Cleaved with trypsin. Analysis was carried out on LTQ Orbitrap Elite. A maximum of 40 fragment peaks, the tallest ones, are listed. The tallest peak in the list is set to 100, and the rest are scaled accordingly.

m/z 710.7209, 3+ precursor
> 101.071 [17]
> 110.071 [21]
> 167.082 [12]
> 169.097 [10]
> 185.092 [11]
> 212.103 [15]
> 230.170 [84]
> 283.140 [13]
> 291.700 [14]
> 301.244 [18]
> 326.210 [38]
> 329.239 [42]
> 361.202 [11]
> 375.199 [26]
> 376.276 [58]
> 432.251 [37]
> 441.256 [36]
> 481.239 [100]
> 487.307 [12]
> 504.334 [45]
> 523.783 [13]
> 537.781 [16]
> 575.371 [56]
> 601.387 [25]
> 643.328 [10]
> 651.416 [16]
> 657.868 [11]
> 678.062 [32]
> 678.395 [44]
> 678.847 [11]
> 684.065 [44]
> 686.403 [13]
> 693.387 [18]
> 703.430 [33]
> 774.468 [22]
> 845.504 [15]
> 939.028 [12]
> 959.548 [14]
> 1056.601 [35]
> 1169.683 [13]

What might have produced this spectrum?
(+229.16)-VPRS(+79.97)PDLPNAAQAQK(+229.16) 99%

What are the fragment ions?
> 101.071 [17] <Q immonium>
> 110.071 [21] <none>
> 167.082 [12] <none>
> 169.097 [10] <none>
> 185.092 [11] <none>
> 212.103 [15] <internal PN>
> 230.170 [84] <intact tag>
> 283.140 [13] <internal PNA>
> 291.700 [14] <b3^2>
> 301.244 [18] <a1>
> 326.210 [38] <b4-H3PO4^2>
> 329.239 [42] <b1>
> 361.202 [11] <none>
> 375.199 [26] <b4^2>
> 376.276 [58] <y1>
> 432.251 [37] <b6-H3PO4^2>
> 441.256 [36] <none>
> 481.239 [100] <b6^2>
> 487.307 [12] <y2-NH3>
> 504.334 [45] <y2>
> 523.783 [13] <none>
> 537.781 [16] <b7^2>
> 575.371 [56] <y3>
> 601.387 [25] <none>
> 643.328 [10] <b9^2>
> 651.416 [16] <b4-H3PO4>
> 657.868 [11] <none>
> 678.062 [32] <precursor-H3PO4^3>
> 678.395 [44] <precursor-H3PO4^3 isotope>
> 678.847 [11] <b10^2>
> 684.065 [44] <none>
> 686.403 [13] <y4-NH3>
> 693.387 [18] <none>
> 703.430 [33] <y4>
> 774.468 [22] <y5>
> 845.504 [15] <y6>
> 939.028 [12] <none>
> 959.548 [14] <y7>
> 1056.601 [35] <y8>
> 1169.683 [13] <y9>

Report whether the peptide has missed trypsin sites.
Yes: after R3 (1 in all).